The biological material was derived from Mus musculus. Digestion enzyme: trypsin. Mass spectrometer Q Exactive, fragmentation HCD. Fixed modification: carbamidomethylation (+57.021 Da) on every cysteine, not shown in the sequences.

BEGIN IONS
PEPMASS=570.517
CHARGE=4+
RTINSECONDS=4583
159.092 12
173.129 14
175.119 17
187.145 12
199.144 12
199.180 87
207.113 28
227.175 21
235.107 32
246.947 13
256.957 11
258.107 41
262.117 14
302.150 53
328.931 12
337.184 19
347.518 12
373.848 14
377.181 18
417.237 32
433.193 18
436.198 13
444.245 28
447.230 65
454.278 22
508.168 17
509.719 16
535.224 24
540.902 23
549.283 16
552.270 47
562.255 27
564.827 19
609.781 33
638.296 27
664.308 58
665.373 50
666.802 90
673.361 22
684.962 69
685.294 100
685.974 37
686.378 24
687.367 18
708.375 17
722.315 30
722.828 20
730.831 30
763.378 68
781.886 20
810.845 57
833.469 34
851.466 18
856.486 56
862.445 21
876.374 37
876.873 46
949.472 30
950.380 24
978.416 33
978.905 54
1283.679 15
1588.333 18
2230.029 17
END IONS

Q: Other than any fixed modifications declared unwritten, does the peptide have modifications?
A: Yes. Reportable: deamidation on N16.

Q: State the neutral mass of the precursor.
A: 2278.039 Da, found by subtracting 1.00728 from the m/z and multiplying the difference by 4.

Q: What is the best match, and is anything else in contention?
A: IIPGFMCQGGDFTRHN[+0.9840]GTGGR
ID confidence: 0.99
Lower-ranked matches: nothing close

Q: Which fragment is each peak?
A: y1 at 175.119, a2 at 199.180, b2 at 227.175, int. PGF at 302.150, int. PGFM at 433.193, y5 at 447.230, y15^3 at 540.902, y10^2 at 552.270, y6 at 562.255, y11^2 at 609.781, y12^2 at 638.296, b18^3 at 664.308, y13^2 at 666.802, y19^3 at 684.962, y19^3 iso1 at 685.294, y14-17^2 at 722.315, y14^2 at 730.831, y15^2 at 810.845, y16^2 at 876.374, y16^2 iso1 at 876.873, y18^2 at 978.416

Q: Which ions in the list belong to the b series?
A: b2 and b18.

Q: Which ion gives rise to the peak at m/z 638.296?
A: m/z 638.296 = y12^2; the last 12 residues (GDFTRHNGTGGR), charge 2+.